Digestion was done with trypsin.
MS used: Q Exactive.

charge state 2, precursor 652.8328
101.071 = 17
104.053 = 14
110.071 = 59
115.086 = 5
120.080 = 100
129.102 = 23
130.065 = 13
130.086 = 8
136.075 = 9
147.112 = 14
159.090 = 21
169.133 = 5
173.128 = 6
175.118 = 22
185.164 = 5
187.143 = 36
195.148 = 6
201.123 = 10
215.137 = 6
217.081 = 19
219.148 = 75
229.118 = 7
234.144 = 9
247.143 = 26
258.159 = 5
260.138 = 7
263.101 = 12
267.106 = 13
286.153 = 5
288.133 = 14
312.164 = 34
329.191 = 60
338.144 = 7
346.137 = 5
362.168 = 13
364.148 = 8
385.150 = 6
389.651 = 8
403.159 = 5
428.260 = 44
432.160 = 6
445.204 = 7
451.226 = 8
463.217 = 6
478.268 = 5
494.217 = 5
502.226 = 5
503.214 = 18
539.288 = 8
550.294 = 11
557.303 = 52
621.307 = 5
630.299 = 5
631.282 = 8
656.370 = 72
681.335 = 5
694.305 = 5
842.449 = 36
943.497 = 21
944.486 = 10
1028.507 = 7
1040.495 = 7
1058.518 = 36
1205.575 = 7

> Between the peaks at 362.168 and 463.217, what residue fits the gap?
The match is threonine (T): gap 101.049, residue mass 101.048.

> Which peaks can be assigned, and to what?
175.118 y1 +R | 329.191 y3 +PG | 428.260 y4 +V | 557.303 y5 +E | 656.370 y6 +V | 842.449 y7 +W | 943.497 y8 +T | 1058.518 y9 +D | 247.143 b2 +VF | 362.168 b3 +D | 463.217 b4 +T | 312.164 y3-NH3 | 539.288 y5-H2O | 445.204 b4-H2O | 631.282 b5-H2O | 219.148 a2 | 201.123 internal VE-CO | 217.081 internal DT | 229.118 internal VE | 258.159 internal WV-CO | 260.138 internal TW-CO | 263.101 internal FD | 286.153 internal WV | 288.133 internal TW | 346.137 internal FDT-H2O | 364.148 internal FDT | 385.150 internal DTW-H2O | 403.159 internal DTW | 502.226 internal DTWV | 120.080 imm. F | 159.090 imm. W

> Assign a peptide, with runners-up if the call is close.
VFDTWVEVPGR - 99%